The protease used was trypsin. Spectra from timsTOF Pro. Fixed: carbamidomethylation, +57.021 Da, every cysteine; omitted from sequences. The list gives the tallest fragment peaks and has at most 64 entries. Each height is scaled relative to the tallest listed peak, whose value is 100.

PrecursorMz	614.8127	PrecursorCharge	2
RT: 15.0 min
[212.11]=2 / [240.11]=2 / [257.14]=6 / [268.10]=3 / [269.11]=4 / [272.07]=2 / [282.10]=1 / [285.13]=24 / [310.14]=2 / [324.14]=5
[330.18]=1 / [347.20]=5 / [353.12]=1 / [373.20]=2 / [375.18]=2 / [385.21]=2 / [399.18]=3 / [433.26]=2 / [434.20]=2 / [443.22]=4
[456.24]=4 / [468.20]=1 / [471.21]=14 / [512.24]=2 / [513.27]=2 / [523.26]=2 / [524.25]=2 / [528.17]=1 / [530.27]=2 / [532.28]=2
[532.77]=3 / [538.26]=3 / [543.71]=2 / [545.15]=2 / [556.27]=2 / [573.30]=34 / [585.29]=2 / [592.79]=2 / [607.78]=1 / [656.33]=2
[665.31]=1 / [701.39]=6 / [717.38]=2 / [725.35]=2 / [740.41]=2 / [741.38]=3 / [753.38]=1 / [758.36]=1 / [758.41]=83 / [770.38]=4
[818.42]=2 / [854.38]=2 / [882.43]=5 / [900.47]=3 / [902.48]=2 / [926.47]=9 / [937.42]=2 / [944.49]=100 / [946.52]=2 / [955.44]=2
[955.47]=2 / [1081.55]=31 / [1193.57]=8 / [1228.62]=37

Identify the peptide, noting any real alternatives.
#1 FHWGKPETAR - 99%

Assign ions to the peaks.
347.20 [y3], 573.30 [y5], 701.39 [y6], 758.41 [y7], 944.49 [y8], 1081.55 [y9], 285.13 [b2], 471.21 [b3], 656.33 [b5], 753.38 [b6], 882.43 [b7], 330.18 [y3-NH3], 556.27 [y5-NH3], 740.41 [y7-H2O], 741.38 [y7-NH3], 926.47 [y8-H2O], 532.28 [y9-H2O(2+)], 532.77 [y9-NH3(2+)], 257.14 [a2], 443.22 [a3], 1228.62 [prec], 324.14 [internal HW], 456.24 [internal KPET]

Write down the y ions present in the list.
y3, y5, y6, y7, y8 and y9.

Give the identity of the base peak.
The peak at m/z 944.49 belongs to y8, i.e. the last 8 residues (WGKPETAR), charge 1+.

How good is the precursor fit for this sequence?
Calculated m/z 614.8147 implies an error of -3.3 ppm.

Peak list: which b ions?
b2, b3, b5, b6 and b7.